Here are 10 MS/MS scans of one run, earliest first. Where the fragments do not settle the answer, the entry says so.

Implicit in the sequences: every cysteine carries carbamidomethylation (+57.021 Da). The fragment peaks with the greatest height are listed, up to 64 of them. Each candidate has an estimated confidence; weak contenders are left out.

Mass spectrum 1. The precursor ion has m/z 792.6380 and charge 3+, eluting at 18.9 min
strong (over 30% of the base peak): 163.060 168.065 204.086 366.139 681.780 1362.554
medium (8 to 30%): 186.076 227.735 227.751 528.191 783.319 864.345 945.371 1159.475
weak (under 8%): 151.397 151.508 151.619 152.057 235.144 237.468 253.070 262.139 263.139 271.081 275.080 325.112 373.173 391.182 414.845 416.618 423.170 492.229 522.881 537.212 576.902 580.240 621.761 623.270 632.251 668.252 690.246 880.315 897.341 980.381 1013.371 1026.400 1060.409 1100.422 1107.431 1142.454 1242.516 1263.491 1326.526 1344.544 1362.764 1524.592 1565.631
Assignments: 168.065: ox HexNAc-2H2O; 186.076: ox HexNAc-H2O; 204.086: ox HexNAc; 235.144: a2; 262.139: y2; 263.139: b2; 275.080: int. CN; 366.139: ox HexHexNAc; 373.173: y3-H2O; 391.182: y3; 423.170: b3; 492.229: y4; 528.191: ox Hex2HexNAc; 537.212: b4; 580.240: Y0^2; 623.270: y5; 668.252: b5; 681.780: Y1^2; 783.319: Y2^2; 864.345: Y3^2; 897.341: y7; 945.371: Y4^2; 1013.371: b8; 1026.400: Y5^2; 1060.409: y8; 1159.475: Y0; 1362.554: Y1; 1565.631: Y2
Match: VYCN(+1216.42)MTEDK
Assignment confidence: 0.90
Modifications: an N-glycan of composition HexNAc2Hex5 on N4 | Cleavages seen: 8 of 8 | Measured neutral mass: 2374.892 Da

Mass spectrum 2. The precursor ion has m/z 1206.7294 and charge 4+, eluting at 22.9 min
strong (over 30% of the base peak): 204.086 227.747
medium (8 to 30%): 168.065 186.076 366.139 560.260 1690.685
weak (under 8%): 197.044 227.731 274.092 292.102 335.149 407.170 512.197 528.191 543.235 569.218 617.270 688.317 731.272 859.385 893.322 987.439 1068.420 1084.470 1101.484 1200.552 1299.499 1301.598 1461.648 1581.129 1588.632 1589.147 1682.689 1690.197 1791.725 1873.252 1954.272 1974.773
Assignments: 168.065: ox HexNAc-2H2O; 186.076: ox HexNAc-H2O; 204.086: ox HexNAc; 335.149: y2; 366.139: ox HexHexNAc; 512.197: ox HexHexNAcFuc; 528.191: ox Hex2HexNAc; 543.235: y4-NH3; 560.260: y4; 617.270: b5; 688.317: y5; 859.385: y7; 987.439: y8; 1068.420: b9; 1101.484: y9; 1200.552: y10; 1299.499: b11; 1301.598: y11; 1588.632: Y0^2; 1589.147: Y0^2 13C; 1791.725: Y2^2
Match: CTQQVCAGYCANNSTCTVNQGNQPQCR plus an N-glycan near 1648 Da; its composition is open
Assignment confidence: 0.90
Measured neutral mass: 4822.888 Da

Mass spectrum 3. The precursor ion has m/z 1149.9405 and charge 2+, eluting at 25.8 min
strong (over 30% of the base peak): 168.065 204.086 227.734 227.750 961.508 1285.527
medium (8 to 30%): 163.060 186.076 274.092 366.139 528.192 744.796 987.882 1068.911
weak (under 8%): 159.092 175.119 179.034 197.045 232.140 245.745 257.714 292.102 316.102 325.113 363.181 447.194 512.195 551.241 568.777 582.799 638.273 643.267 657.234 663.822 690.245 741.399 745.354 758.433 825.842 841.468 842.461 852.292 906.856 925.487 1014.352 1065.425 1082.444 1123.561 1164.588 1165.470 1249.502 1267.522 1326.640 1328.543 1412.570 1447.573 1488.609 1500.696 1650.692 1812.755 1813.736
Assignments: 159.092: imm W; 168.065: ox HexNAc-2H2O; 175.119: y1; 186.076: ox HexNAc-H2O; 204.086: ox HexNAc; 232.140: y2; 363.181: y3; 366.139: ox HexHexNAc; 528.192: ox Hex2HexNAc; 551.241: y5; 638.273: y6; 643.267: Y1^2; 906.856: Y4^2; 987.882: Y5^2; 1082.444: Y0; 1285.527: Y1; 1488.609: Y2
Match: SGNWSGMMGR plus an N-glycan near 1216 Da; its composition is open
Assignment confidence: 0.90
Measured neutral mass: 2297.866 Da

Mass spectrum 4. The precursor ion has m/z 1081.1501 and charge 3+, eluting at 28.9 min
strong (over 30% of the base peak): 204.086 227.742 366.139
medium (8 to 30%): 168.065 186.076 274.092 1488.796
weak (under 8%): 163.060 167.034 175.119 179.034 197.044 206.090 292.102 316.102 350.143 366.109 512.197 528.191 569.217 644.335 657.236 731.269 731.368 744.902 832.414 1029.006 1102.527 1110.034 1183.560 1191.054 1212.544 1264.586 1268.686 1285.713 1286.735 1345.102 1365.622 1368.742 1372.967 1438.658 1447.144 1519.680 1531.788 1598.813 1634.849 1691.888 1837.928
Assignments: 168.065: ox HexNAc-2H2O; 175.119: y1; 186.076: ox HexNAc-H2O; 204.086: ox HexNAc; 366.139: ox HexHexNAc; 512.197: ox HexHexNAcFuc; 528.191: ox Hex2HexNAc; 644.335: y6; 731.368: y7; 744.902: Y1^2; 832.414: y8; 1285.713: Y0; 1488.796: Y1; 1634.849: Y1+Fuc; 1691.888: Y2; 1837.928: Y2+Fuc
Match: LLNLTSPEATAR carrying about 1956 Da of N-glycan of unsettled composition
Assignment confidence: 0.90
Measured neutral mass: 3240.428 Da

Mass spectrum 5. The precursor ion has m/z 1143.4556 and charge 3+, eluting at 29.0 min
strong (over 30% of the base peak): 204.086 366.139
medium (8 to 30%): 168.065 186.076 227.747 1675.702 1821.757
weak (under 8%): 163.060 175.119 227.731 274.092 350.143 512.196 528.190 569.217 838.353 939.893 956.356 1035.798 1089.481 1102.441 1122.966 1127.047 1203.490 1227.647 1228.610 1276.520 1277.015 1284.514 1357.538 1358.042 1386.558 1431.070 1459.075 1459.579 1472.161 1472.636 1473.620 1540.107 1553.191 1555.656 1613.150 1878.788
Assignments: none made
Match: none found
Measured neutral mass: 3427.345 Da

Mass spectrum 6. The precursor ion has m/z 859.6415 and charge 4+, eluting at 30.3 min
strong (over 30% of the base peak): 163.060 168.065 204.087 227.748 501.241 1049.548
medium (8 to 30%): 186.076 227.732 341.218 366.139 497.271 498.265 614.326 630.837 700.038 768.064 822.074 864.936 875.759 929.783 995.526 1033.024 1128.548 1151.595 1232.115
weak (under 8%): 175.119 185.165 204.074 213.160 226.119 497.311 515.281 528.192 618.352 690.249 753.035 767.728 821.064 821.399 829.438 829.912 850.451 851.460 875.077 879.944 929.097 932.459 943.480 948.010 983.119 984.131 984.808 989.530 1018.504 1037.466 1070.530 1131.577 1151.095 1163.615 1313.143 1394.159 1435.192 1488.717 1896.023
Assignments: 168.065: ox HexNAc-2H2O; 175.119: y1; 185.165: a2; 186.076: ox HexNAc-H2O; 204.087: ox HexNAc; 213.160: b2; 341.218: b3; 366.139: ox HexHexNAc; 497.311: b5; 501.241: y4; 528.192: ox Hex2HexNAc; 614.326: y5; 700.038: Y1^3; 767.728: Y2^3; 768.064: Y2^3 13C; 850.451: y7; 875.759: Y4^3; 929.783: Y5^3; 948.010: Y0^2; 1049.548: Y1^2; 1151.095: Y2^2; 1151.595: Y2^2 13C; 1232.115: Y3^2; 1313.143: Y4^2; 1394.159: Y5^2
Match: LVQVGIYN(+1540.53)GTHVIPNDR
Assignment confidence: 0.90
Modifications: an N-glycan of composition HexNAc2Hex7 on N8 | Cleavages seen: 7 of 16 | Measured neutral mass: 3434.537 Da

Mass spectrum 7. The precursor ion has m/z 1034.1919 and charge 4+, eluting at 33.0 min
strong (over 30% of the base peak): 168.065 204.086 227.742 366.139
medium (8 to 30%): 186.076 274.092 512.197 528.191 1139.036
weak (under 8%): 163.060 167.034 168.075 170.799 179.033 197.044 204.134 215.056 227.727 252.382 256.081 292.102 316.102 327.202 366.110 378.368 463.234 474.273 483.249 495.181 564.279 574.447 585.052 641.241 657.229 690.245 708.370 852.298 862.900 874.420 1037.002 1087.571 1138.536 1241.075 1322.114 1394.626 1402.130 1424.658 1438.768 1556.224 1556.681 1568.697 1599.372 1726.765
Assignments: none made
Match: no confident match
Measured neutral mass: 4132.738 Da

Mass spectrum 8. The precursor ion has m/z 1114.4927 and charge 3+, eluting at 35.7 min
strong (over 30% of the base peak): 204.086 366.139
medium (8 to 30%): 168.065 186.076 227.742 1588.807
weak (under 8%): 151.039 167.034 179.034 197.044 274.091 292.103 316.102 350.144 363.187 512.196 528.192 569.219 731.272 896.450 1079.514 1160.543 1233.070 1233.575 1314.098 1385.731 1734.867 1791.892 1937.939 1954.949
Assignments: none made
Match: not identified
Measured neutral mass: 3340.456 Da

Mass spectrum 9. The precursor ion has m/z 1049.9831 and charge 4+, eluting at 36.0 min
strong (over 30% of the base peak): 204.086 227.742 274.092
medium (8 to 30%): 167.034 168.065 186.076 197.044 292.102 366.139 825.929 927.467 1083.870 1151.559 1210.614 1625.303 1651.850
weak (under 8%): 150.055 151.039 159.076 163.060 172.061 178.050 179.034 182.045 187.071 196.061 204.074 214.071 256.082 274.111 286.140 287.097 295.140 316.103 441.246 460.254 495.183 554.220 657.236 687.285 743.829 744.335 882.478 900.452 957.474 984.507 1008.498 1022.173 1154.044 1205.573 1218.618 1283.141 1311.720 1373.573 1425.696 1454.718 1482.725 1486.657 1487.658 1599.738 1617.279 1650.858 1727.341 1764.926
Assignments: none made
Match: unidentified
Measured neutral mass: 4195.903 Da

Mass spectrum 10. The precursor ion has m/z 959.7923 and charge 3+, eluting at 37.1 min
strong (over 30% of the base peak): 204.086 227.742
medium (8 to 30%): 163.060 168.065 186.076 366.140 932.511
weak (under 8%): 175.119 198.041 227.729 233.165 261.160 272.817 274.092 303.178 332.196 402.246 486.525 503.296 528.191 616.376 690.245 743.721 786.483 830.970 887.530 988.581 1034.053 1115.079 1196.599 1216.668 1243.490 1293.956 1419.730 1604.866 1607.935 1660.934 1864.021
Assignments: 168.065: ox HexNAc-2H2O; 175.119: y1; 186.076: ox HexNAc-H2O; 204.086: ox HexNAc; 233.165: a2; 261.160: b2; 303.178: y2; 332.196: b3; 366.140: ox HexHexNAc; 402.246: y3; 503.296: y4; 528.191: ox Hex2HexNAc; 616.376: y5; 743.721: Y3^3; 786.483: y7; 830.970: Y0^2; 887.530: y8; 932.511: Y1^2; 988.581: y9; 1034.053: Y2^2; 1115.079: Y3^2; 1216.668: y11; 1660.934: Y0; 1864.021: Y1
Match: LFALNNTTGLITVQR with an N-glycan of composition HexNAc2Hex5 (+1216.423 Da); the site is not settled
Assignment confidence: 0.90
Measured neutral mass: 2876.355 Da

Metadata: Protease for the digest: trypsin. The fragmentation method was HCD.